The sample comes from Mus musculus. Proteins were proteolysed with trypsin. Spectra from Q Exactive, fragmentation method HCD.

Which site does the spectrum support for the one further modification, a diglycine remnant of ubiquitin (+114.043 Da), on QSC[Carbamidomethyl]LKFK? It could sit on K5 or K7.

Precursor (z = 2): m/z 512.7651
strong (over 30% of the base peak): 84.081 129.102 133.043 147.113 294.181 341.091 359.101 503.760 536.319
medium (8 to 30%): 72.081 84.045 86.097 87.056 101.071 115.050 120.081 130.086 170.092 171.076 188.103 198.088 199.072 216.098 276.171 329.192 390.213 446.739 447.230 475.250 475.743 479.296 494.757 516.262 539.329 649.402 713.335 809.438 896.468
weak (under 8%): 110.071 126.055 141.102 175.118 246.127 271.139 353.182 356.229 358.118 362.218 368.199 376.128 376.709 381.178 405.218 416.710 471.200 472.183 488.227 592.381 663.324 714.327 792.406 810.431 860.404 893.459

Judged by y_1 at 147.113 and y_2 at 294.181, the fit is to K5 and not to K7. The site turns out to be K5: QSC[Carbamidomethyl]LK[GG]FK.

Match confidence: 0.99
Matched peaks: 503.760 = parent-H2O²⁺; 84.081 = immonium K-NH3; 294.181 = y_2; 536.319 = y_3; 129.102 = y_1-H2O; 147.113 = y_1; 359.101 = b_3-NH3; 133.043 = immonium C(cam); 86.097 = immonium L/I; 649.402 = y_4; 101.071 = a_1; 84.045 = immonium Q-NH3; 130.086 = y_1-NH3; 809.438 = y_5; 198.088 = b_2-H2O; 120.081 = immonium F; 896.468 = y_6; 216.098 = b_2; 390.213 = internal K[GG]F; 713.335 = b_5-H2O; 188.103 = a_2; 199.072 = b_2-NH3; 516.262 = internal C[Carbamidomethyl]LK[GG]; 276.171 = y_2-H2O; 356.229 = internal LK[GG]; 860.404 = b_6-H2O; 714.327 = b_5-NH3; 358.118 = b_3-H2O; 471.200 = b_4-H2O; 405.218 = y_5²⁺; 362.218 = internal K[GG]F-CO; 792.406 = y_5-NH3; 376.128 = b_3; 472.183 = b_4-NH3; 663.324 = internal C[Carbamidomethyl]LK[GG]F